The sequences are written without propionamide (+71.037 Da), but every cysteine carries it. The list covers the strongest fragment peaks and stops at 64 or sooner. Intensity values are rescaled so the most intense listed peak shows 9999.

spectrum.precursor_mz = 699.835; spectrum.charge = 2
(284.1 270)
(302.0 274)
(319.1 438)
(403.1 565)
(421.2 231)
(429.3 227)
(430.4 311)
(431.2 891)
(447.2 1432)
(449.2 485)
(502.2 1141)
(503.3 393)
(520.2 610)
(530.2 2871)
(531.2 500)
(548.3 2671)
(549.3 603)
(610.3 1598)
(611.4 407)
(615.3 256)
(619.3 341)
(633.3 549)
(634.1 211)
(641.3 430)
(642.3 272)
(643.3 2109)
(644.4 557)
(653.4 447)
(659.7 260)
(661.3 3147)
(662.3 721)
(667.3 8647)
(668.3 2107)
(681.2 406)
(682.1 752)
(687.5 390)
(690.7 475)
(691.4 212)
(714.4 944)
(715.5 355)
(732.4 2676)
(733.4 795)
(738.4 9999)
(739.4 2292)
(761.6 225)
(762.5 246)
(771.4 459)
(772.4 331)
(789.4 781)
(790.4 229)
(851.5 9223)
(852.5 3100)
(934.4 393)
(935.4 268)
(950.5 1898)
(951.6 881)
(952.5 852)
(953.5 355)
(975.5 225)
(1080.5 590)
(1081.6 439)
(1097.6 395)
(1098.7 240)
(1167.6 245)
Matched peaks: 319.1 -> y3, 447.2 -> y4, 610.3 -> y5, 667.3 -> y6, 738.4 -> y7, 851.5 -> y8, 950.5 -> y9, 1097.6 -> y10, 302.0 -> b3, 449.2 -> b4, 548.3 -> b5, 661.3 -> b6, 732.4 -> b7, 789.4 -> b8, 952.5 -> b9, 1167.6 -> b11, 429.3 -> y4-H2O, 284.1 -> b3-H2O, 431.2 -> b4-H2O, 530.2 -> b5-H2O, 643.3 -> b6-H2O, 714.4 -> b7-H2O, 771.4 -> b8-H2O, 934.4 -> b9-H2O, 421.2 -> a4, 520.2 -> a5, 633.3 -> a6, 611.4 -> y5 isotope, 644.4 -> b6-H2O isotope, 662.3 -> b6 isotope, 668.3 -> y6 isotope, 715.5 -> b7-H2O isotope, 733.4 -> b7 isotope, 739.4 -> y7 isotope, 790.4 -> b8 isotope, 852.5 -> y8 isotope, 935.4 -> b9-H2O isotope, 951.6 -> y9 isotope, 953.5 -> b9 isotope, 1098.7 -> y10 isotope
Shortlist:
* EGDFVIAGYQSGR (0.99)
Mods: none | Chemical formula: C61H91N17O21 | Calculated monoisotopic mass: 1397.6575 Da | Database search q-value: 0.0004 | Precursor neutral mass: 1397.655 Da | Residues whose order the peaks leave open: E1-D3, G12-R13

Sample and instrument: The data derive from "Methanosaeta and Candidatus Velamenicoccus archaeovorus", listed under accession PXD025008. Sample conditions: run type: fraction series; organism: Methanosaeta and Candidatus Velamenicoccus archaeovorus (enrichment culture); material: cells; medium: methanogenic medium with limonene as carbon source; fraction: gel slice 01. Proteolytic enzyme: trypsin. Measured on LTQ Orbitrap Velos (CID). Low-resolution MS/MS; allow 0.5 m/z on fragment masses.